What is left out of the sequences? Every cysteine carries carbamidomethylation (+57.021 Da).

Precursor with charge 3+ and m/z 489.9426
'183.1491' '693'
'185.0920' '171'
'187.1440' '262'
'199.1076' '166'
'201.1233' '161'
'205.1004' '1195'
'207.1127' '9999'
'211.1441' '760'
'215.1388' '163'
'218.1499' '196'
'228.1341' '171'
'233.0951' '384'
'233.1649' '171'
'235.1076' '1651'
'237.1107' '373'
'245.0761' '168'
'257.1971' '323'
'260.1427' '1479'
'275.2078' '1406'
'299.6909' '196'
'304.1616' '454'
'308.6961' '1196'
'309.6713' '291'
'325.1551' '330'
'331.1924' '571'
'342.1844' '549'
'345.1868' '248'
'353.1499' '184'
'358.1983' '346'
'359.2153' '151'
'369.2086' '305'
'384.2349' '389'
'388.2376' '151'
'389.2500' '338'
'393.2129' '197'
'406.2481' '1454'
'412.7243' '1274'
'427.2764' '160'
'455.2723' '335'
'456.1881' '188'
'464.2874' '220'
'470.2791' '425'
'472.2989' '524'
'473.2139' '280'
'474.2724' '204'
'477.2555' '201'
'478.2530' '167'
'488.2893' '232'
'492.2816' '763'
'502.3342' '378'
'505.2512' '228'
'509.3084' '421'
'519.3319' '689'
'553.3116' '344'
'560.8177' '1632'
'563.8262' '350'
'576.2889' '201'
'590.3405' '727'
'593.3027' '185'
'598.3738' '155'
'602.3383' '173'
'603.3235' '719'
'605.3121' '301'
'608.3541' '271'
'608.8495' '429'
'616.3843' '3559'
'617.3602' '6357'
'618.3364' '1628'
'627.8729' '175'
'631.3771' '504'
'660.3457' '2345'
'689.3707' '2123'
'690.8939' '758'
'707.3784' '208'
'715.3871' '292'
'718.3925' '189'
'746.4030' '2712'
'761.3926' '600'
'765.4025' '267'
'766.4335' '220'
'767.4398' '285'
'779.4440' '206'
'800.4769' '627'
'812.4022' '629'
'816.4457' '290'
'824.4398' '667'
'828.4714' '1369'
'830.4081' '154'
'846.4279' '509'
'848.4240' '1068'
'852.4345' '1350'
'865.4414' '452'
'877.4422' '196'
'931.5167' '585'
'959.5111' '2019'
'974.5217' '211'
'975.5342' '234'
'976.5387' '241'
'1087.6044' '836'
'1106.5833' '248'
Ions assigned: y2 +KK = 275.2078 | y3 +M = 406.2481 | y4 +I = 519.3319 | y5 +P = 616.3843 | y5^2 = 308.6961 | y6 +Y = 779.4440 | y9^2 +NRA = 560.8177 | y10^2 +L = 617.3602 | y11^2 +F = 690.8939 | b2 +SF = 235.1076 | b5 +LNR = 618.3364 | b5^2 = 309.6713 | b6 +A = 689.3707 | b6^2 = 345.1868 | b7 +Y = 852.4345 | y2-18 = 257.1971 | y3-18 = 388.2376 | y10-17^2 = 608.8495 | a2 = 207.1127 | a5 = 590.3405 | a7 = 824.4398 | int(PI-28) = 183.1491 | int(PI) = 211.1441 | int(LN) = 228.1341 | int(MK) = 260.1427 | int(PIM) = 342.1844 | int(LNR) = 384.2349 | int(LNRA) = 455.2723 | int(PIMK) = 470.2791 | int(NRAY) = 505.2512
Assignment: SFLNRAYPIMKK, probability 0.99
Modified residues: none | Precursor mass error: -0.6 ppm | Bonds covered: 9 of 11 | Neutral mass: 1466.806 Da
Likely co-fragmented peptide: KYTVQSTGIWER (3+), giving y2 = 304.1616 | b3 = 393.2129 | b4 = 492.2816 | y4 = 603.3235 | y5 = 660.3457 | y6 = 761.3926 | y7 = 848.4240 | b8 = 865.4414

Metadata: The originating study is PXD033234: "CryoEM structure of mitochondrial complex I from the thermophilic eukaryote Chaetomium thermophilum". This one is from Thermochaetoides thermophila. Experimental condition: material: purified mitochondrial complex I. The sample was digested using trypsin. These are HCD spectra acquired on Orbitrap Fusion Lumos.